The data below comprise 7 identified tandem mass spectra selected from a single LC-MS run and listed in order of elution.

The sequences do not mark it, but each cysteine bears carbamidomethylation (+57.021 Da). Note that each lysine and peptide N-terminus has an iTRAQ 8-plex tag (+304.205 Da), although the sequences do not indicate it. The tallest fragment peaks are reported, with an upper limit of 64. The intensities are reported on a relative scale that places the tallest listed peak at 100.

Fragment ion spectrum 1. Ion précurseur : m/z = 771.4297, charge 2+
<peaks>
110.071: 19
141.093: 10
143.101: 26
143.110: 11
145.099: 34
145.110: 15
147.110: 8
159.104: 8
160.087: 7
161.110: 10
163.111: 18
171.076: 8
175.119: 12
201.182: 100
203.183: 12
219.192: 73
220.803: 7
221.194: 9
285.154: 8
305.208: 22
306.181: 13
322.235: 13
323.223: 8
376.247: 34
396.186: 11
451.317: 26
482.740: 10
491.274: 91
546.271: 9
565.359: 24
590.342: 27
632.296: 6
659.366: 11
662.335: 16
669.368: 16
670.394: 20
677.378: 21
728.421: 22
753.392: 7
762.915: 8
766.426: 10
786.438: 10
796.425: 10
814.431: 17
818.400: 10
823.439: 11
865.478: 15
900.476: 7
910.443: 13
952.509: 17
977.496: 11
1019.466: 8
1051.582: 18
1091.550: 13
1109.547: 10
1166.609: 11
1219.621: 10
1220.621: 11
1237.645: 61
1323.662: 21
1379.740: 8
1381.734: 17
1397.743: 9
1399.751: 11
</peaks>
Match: ADVSHYNK 0.99
Calculated mass: 1540.8459 Da | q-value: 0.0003 | Order taken from the database: none
Peak labels:
<peaks>
110.071: 19 (immonium H)
141.093: 10 (?)
143.101: 26 (?)
143.110: 11 (?)
145.099: 34 (?)
145.110: 15 (?)
147.110: 8 (?)
159.104: 8 (?)
160.087: 7 (?)
161.110: 10 (?)
163.111: 18 (?)
171.076: 8 (?)
175.119: 12 (?)
201.182: 100 (?)
203.183: 12 (?)
219.192: 73 (?)
220.803: 7 (?)
221.194: 9 (?)
285.154: 8 (?)
305.208: 22 (?)
306.181: 13 (?)
322.235: 13 (?)
323.223: 8 (?)
376.247: 34 (b1)
396.186: 11 (?)
451.317: 26 (y1)
482.740: 10 (?)
491.274: 91 (b2)
546.271: 9 (b7++)
565.359: 24 (y2)
590.342: 27 (b3)
632.296: 6 (?)
659.366: 11 (b4-H2O)
662.335: 16 (?)
669.368: 16 (?)
670.394: 20 (?)
677.378: 21 (b4)
728.421: 22 (y3)
753.392: 7 (?)
762.915: 8 (precursor-NH3++)
766.426: 10 (?)
786.438: 10 (a5)
796.425: 10 (b5-H2O)
814.431: 17 (b5)
818.400: 10 (?)
823.439: 11 (?)
865.478: 15 (y4)
900.476: 7 (?)
910.443: 13 (?)
952.509: 17 (y5)
977.496: 11 (b6)
1019.466: 8 (?)
1051.582: 18 (y6)
1091.550: 13 (b7)
1109.547: 10 (?)
1166.609: 11 (y7)
1219.621: 10 (?)
1220.621: 11 (?)
1237.645: 61 (?)
1323.662: 21 (?)
1379.740: 8 (?)
1381.734: 17 (?)
1397.743: 9 (?)
1399.751: 11 (?)
</peaks>

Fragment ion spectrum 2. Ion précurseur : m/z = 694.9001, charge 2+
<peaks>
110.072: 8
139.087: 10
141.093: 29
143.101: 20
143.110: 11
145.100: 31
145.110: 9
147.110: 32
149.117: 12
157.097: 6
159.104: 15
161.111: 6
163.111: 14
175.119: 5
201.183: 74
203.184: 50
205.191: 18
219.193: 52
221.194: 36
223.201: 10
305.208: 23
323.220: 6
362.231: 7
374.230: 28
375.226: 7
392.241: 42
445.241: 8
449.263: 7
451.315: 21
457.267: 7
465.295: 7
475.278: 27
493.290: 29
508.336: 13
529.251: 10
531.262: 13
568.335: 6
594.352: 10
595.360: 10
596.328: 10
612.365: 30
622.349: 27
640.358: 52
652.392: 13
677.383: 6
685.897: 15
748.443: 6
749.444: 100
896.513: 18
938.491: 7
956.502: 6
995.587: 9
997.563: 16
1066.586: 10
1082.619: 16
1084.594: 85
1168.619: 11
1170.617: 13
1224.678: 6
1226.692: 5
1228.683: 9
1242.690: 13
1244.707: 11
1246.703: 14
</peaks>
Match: STFPGSGK 0.99
Calculated mass: 1387.7921 Da | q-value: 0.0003 | Order taken from the database: none
Peak labels:
<peaks>
110.072: 8 (?)
139.087: 10 (?)
141.093: 29 (?)
143.101: 20 (?)
143.110: 11 (?)
145.100: 31 (?)
145.110: 9 (?)
147.110: 32 (?)
149.117: 12 (?)
157.097: 6 (?)
159.104: 15 (?)
161.111: 6 (?)
163.111: 14 (?)
175.119: 5 (?)
201.183: 74 (?)
203.184: 50 (?)
205.191: 18 (?)
219.193: 52 (?)
221.194: 36 (?)
223.201: 10 (?)
305.208: 23 (?)
323.220: 6 (?)
362.231: 7 (?)
374.230: 28 (?)
375.226: 7 (y5++)
392.241: 42 (b1)
445.241: 8 (?)
449.263: 7 (?)
451.315: 21 (y1)
457.267: 7 (?)
465.295: 7 (a2)
475.278: 27 (b2-H2O)
493.290: 29 (b2)
508.336: 13 (y2)
529.251: 10 (?)
531.262: 13 (?)
568.335: 6 (?)
594.352: 10 (?)
595.360: 10 (y3)
596.328: 10 (?)
612.365: 30 (a3)
622.349: 27 (b3-H2O)
640.358: 52 (b3)
652.392: 13 (y4)
677.383: 6 (?)
685.897: 15 (precursor-H2O++)
748.443: 6 (?)
749.444: 100 (y5)
896.513: 18 (y6)
938.491: 7 (b7)
956.502: 6 (?)
995.587: 9 (?)
997.563: 16 (y7)
1066.586: 10 (?)
1082.619: 16 (?)
1084.594: 85 (?)
1168.619: 11 (?)
1170.617: 13 (?)
1224.678: 6 (?)
1226.692: 5 (?)
1228.683: 9 (?)
1242.690: 13 (?)
1244.707: 11 (?)
1246.703: 14 (?)
</peaks>

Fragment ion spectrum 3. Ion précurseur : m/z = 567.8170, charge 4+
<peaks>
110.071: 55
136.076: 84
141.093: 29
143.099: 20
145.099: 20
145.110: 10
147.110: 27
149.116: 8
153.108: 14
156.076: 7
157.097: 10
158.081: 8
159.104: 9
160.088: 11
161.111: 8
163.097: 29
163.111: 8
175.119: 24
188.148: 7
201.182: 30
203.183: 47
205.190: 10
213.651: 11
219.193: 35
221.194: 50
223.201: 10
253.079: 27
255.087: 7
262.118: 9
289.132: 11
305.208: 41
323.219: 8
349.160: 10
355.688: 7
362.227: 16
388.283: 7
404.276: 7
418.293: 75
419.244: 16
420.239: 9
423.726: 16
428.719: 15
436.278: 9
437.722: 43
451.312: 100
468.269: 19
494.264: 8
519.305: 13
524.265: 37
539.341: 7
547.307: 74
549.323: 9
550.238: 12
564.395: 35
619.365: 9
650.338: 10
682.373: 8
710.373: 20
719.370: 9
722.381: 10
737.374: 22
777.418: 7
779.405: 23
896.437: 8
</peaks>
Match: GGQYADKDNFLK 0.90
Calculated mass: 2267.2678 Da | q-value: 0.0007 | Order taken from the database: A5-D6, K7-D8
Peak labels:
<peaks>
110.071: 55 (?)
136.076: 84 (immonium Y)
141.093: 29 (?)
143.099: 20 (?)
145.099: 20 (?)
145.110: 10 (?)
147.110: 27 (?)
149.116: 8 (?)
153.108: 14 (?)
156.076: 7 (?)
157.097: 10 (?)
158.081: 8 (?)
159.104: 9 (?)
160.088: 11 (?)
161.111: 8 (?)
163.097: 29 (?)
163.111: 8 (?)
175.119: 24 (?)
188.148: 7 (?)
201.182: 30 (?)
203.183: 47 (?)
205.190: 10 (?)
213.651: 11 (?)
219.193: 35 (?)
221.194: 50 (?)
223.201: 10 (?)
253.079: 27 (?)
255.087: 7 (?)
262.118: 9 (?)
289.132: 11 (?)
305.208: 41 (intact tag)
323.219: 8 (?)
349.160: 10 (?)
355.688: 7 (?)
362.227: 16 (b1)
388.283: 7 (?)
404.276: 7 (?)
418.293: 75 (?)
419.244: 16 (b2)
420.239: 9 (?)
423.726: 16 (?)
428.719: 15 (?)
436.278: 9 (?)
437.722: 43 (?)
451.312: 100 (y1)
468.269: 19 (?)
494.264: 8 (?)
519.305: 13 (a3)
524.265: 37 (?)
539.341: 7 (?)
547.307: 74 (b3)
549.323: 9 (?)
550.238: 12 (?)
564.395: 35 (y2)
619.365: 9 (int. ADK)
650.338: 10 (?)
682.373: 8 (a4)
710.373: 20 (b4)
719.370: 9 (?)
722.381: 10 (b8++)
737.374: 22 (?)
777.418: 7 (?)
779.405: 23 (b9++)
896.437: 8 (b6)
</peaks>

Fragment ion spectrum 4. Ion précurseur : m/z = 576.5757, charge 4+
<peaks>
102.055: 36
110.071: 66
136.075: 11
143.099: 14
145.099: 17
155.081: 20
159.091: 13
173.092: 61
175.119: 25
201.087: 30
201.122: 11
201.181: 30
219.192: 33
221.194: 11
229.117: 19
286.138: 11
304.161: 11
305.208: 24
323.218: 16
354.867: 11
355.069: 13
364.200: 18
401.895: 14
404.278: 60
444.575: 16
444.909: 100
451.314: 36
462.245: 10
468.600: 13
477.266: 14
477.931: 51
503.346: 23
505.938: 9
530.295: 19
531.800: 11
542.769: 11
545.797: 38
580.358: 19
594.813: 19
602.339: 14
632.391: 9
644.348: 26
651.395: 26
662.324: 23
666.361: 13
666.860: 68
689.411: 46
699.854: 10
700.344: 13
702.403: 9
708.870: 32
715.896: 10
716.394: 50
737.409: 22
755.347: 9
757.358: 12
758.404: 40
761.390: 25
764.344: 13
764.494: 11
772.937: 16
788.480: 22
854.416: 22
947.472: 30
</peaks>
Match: VVEGVVEVEGKHEER 0.99
Calculated mass: 2302.2742 Da | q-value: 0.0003 | Order taken from the database: G10-E13
Peak labels:
<peaks>
102.055: 36 (immonium E)
110.071: 66 (immonium H)
136.075: 11 (?)
143.099: 14 (?)
145.099: 17 (?)
155.081: 20 (?)
159.091: 13 (?)
173.092: 61 (?)
175.119: 25 (y1)
201.087: 30 (?)
201.122: 11 (?)
201.181: 30 (?)
219.192: 33 (?)
221.194: 11 (?)
229.117: 19 (?)
286.138: 11 (int. VEG)
304.161: 11 (y2)
305.208: 24 (?)
323.218: 16 (?)
354.867: 11 (?)
355.069: 13 (?)
364.200: 18 (?)
401.895: 14 (?)
404.278: 60 (b1)
444.575: 16 (?)
444.909: 100 (?)
451.314: 36 (?)
462.245: 10 (?)
468.600: 13 (?)
477.266: 14 (?)
477.931: 51 (?)
503.346: 23 (b2)
505.938: 9 (y10+++)
530.295: 19 (y6++)
531.800: 11 (?)
542.769: 11 (?)
545.797: 38 (?)
580.358: 19 (?)
594.813: 19 (y7++)
602.339: 14 (?)
632.391: 9 (b3)
644.348: 26 (y8++)
651.395: 26 (?)
662.324: 23 (?)
666.361: 13 (?)
666.860: 68 (?)
689.411: 46 (b4)
699.854: 10 (?)
700.344: 13 (?)
702.403: 9 (?)
708.870: 32 (y9++)
715.896: 10 (?)
716.394: 50 (?)
737.409: 22 (?)
755.347: 9 (?)
757.358: 12 (?)
758.404: 40 (y10++)
761.390: 25 (?)
764.344: 13 (?)
764.494: 11 (?)
772.937: 16 (?)
788.480: 22 (b5)
854.416: 22 (?)
947.472: 30 (?)
</peaks>

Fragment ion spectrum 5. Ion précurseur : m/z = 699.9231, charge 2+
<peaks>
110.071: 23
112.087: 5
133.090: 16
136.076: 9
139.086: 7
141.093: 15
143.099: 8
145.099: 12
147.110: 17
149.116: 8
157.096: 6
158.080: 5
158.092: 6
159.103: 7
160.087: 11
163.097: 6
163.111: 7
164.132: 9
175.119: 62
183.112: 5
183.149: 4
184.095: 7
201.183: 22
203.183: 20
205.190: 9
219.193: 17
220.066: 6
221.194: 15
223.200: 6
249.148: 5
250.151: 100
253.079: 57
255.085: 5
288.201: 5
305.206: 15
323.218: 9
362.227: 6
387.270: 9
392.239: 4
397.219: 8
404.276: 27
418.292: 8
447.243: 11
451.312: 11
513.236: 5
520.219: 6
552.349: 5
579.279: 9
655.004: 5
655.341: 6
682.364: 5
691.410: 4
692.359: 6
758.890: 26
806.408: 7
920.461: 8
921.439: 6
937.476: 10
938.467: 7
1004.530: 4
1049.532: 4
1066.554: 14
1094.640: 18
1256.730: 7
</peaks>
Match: SIEVLHGALR 0.90
Calculated mass: 1397.8298 Da | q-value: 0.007 | Order taken from the database: I2-A8
Peak labels:
<peaks>
110.071: 23 (immonium H)
112.087: 5 (immonium R-NH3)
133.090: 16 (?)
136.076: 9 (?)
139.086: 7 (?)
141.093: 15 (?)
143.099: 8 (?)
145.099: 12 (?)
147.110: 17 (?)
149.116: 8 (?)
157.096: 6 (?)
158.080: 5 (?)
158.092: 6 (y1-NH3)
159.103: 7 (?)
160.087: 11 (?)
163.097: 6 (?)
163.111: 7 (?)
164.132: 9 (?)
175.119: 62 (y1)
183.112: 5 (?)
183.149: 4 (?)
184.095: 7 (?)
201.183: 22 (?)
203.183: 20 (?)
205.190: 9 (?)
219.193: 17 (?)
220.066: 6 (?)
221.194: 15 (?)
223.200: 6 (?)
249.148: 5 (?)
250.151: 100 (?)
253.079: 57 (?)
255.085: 5 (?)
288.201: 5 (y2)
305.206: 15 (?)
323.218: 9 (?)
362.227: 6 (?)
387.270: 9 (?)
392.239: 4 (b1)
397.219: 8 (?)
404.276: 27 (?)
418.292: 8 (?)
447.243: 11 (?)
451.312: 11 (?)
513.236: 5 (?)
520.219: 6 (?)
552.349: 5 (?)
579.279: 9 (?)
655.004: 5 (?)
655.341: 6 (?)
682.364: 5 (?)
691.410: 4 (precursor-NH3++)
692.359: 6 (?)
758.890: 26 (?)
806.408: 7 (?)
920.461: 8 (?)
921.439: 6 (?)
937.476: 10 (?)
938.467: 7 (?)
1004.530: 4 (?)
1049.532: 4 (?)
1066.554: 14 (?)
1094.640: 18 (?)
1256.730: 7 (?)
</peaks>

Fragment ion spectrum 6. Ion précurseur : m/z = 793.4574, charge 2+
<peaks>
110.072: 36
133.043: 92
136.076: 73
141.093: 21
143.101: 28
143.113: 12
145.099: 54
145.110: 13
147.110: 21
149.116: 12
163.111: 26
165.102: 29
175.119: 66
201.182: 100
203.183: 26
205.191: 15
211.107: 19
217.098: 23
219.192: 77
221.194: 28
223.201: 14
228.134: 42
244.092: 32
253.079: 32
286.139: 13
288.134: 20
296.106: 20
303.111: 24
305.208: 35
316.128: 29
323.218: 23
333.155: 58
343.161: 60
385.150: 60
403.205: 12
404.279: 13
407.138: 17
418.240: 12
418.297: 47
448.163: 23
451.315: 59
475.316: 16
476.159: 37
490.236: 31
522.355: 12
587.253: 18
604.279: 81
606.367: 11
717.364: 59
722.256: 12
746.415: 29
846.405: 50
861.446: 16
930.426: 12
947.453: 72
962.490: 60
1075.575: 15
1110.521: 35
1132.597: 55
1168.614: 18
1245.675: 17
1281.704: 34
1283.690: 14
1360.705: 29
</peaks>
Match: LGMSLEEAK 0.90
Calculated mass: 1584.9007 Da | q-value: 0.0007 | Order taken from the database: M3-E7
Peak labels:
<peaks>
110.072: 36 (?)
133.043: 92 (?)
136.076: 73 (?)
141.093: 21 (?)
143.101: 28 (?)
143.113: 12 (?)
145.099: 54 (?)
145.110: 13 (?)
147.110: 21 (?)
149.116: 12 (?)
163.111: 26 (?)
165.102: 29 (?)
175.119: 66 (?)
201.182: 100 (?)
203.183: 26 (?)
205.191: 15 (?)
211.107: 19 (?)
217.098: 23 (?)
219.192: 77 (?)
221.194: 28 (?)
223.201: 14 (?)
228.134: 42 (?)
244.092: 32 (?)
253.079: 32 (?)
286.139: 13 (?)
288.134: 20 (?)
296.106: 20 (?)
303.111: 24 (?)
305.208: 35 (?)
316.128: 29 (?)
323.218: 23 (?)
333.155: 58 (?)
343.161: 60 (?)
385.150: 60 (?)
403.205: 12 (?)
404.279: 13 (?)
407.138: 17 (?)
418.240: 12 (?)
418.297: 47 (b1)
448.163: 23 (?)
451.315: 59 (y1)
475.316: 16 (b2)
476.159: 37 (?)
490.236: 31 (?)
522.355: 12 (y2)
587.253: 18 (?)
604.279: 81 (?)
606.367: 11 (?)
717.364: 59 (?)
722.256: 12 (?)
746.415: 29 (?)
846.405: 50 (?)
861.446: 16 (?)
930.426: 12 (?)
947.453: 72 (?)
962.490: 60 (?)
1075.575: 15 (?)
1110.521: 35 (?)
1132.597: 55 (?)
1168.614: 18 (y8)
1245.675: 17 (?)
1281.704: 34 (?)
1283.690: 14 (?)
1360.705: 29 (?)
</peaks>

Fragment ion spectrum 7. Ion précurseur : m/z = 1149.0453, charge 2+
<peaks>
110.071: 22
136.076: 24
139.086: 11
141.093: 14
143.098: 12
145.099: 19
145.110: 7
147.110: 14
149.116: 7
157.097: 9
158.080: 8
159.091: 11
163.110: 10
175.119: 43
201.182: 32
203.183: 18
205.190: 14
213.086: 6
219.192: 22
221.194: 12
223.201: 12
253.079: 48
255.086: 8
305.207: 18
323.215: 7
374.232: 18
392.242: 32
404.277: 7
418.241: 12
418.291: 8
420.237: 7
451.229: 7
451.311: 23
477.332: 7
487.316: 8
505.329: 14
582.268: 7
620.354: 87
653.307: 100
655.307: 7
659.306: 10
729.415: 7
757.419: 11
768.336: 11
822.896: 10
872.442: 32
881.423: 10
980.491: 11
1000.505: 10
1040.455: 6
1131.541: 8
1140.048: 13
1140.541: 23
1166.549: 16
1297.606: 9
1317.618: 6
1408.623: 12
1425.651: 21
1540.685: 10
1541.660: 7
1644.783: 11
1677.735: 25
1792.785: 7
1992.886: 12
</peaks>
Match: SLDHDQMGEVLDAMFER 0.99
Calculated mass: 2296.0771 Da | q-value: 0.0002 | Order taken from the database: G8-E9, F15-E16
Peak labels:
<peaks>
110.071: 22 (immonium H)
136.076: 24 (?)
139.086: 11 (?)
141.093: 14 (?)
143.098: 12 (?)
145.099: 19 (?)
145.110: 7 (?)
147.110: 14 (?)
149.116: 7 (?)
157.097: 9 (?)
158.080: 8 (?)
159.091: 11 (?)
163.110: 10 (?)
175.119: 43 (y1)
201.182: 32 (?)
203.183: 18 (?)
205.190: 14 (?)
213.086: 6 (?)
219.192: 22 (?)
221.194: 12 (?)
223.201: 12 (?)
253.079: 48 (?)
255.086: 8 (?)
305.207: 18 (?)
323.215: 7 (?)
374.232: 18 (?)
392.242: 32 (b1)
404.277: 7 (?)
418.241: 12 (?)
418.291: 8 (?)
420.237: 7 (?)
451.229: 7 (y3)
451.311: 23 (?)
477.332: 7 (a2)
487.316: 8 (b2-H2O)
505.329: 14 (b2)
582.268: 7 (y4)
620.354: 87 (b3)
653.307: 100 (y5)
655.307: 7 (?)
659.306: 10 (b9++)
729.415: 7 (a4)
757.419: 11 (b4)
768.336: 11 (y6)
822.896: 10 (b12++)
872.442: 32 (b5)
881.423: 10 (y7)
980.491: 11 (y8)
1000.505: 10 (b6)
1040.455: 6 (?)
1131.541: 8 (b7)
1140.048: 13 (precursor-H2O++)
1140.541: 23 (precursor-NH3++)
1166.549: 16 (y10)
1297.606: 9 (y11)
1317.618: 6 (b9)
1408.623: 12 (y12-NH3)
1425.651: 21 (y12)
1540.685: 10 (y13)
1541.660: 7 (?)
1644.783: 11 (b12)
1677.735: 25 (y14)
1792.785: 7 (y15)
1992.886: 12 (?)
</peaks>

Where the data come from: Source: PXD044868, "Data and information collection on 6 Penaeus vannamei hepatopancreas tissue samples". The sample material stems from Penaeus vannamei. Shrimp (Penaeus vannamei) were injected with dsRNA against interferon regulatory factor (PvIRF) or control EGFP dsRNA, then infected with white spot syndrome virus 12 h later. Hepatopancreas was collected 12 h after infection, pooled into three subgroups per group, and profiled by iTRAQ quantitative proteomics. Sample conditions: material: hepatopancreas; treatment: white spot syndrome virus infection; time: 12 h post infection. Digest: trypsin. These spectra were measured on Q Exactive HF.